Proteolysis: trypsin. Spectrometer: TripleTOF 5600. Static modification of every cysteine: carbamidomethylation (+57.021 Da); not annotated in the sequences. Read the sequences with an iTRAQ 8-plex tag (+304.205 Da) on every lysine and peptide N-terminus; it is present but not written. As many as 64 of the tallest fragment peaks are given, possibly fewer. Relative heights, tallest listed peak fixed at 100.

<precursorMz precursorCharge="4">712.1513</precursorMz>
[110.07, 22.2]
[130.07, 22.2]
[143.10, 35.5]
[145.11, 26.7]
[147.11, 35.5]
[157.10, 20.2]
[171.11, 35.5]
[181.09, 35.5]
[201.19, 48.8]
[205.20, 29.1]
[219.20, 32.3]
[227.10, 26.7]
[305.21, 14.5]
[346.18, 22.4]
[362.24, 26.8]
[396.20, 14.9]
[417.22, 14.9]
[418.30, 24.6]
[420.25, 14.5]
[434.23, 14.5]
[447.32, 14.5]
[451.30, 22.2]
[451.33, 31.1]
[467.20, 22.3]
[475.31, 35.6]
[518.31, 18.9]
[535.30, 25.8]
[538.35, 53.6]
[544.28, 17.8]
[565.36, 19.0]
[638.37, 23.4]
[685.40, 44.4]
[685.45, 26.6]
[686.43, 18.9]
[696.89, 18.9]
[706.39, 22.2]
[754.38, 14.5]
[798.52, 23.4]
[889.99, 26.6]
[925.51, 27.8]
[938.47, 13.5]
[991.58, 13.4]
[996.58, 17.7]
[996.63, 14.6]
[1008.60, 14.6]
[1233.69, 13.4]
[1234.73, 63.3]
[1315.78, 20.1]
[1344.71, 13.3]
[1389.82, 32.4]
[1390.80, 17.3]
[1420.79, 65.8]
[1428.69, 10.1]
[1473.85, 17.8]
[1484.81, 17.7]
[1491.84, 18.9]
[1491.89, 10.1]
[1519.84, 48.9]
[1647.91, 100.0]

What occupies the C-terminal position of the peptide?
K, that is, lysine.

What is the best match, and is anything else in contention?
{"GLYTLRPEWVQMAPTLFSK": "secure"}

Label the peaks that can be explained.
305.21 [tag ion], 362.24 [b1], 447.32 [a2], 451.33 [y1], 475.31 [b2], 538.35 [y2], 889.99 [b12^2], 925.51 [b13^2], 991.58 [b6-NH3], 1008.60 [b6], 1233.69 [y18-H2O^2], 1234.73 [b8], 1420.79 [b9], 1519.84 [b10], 1647.91 [b11]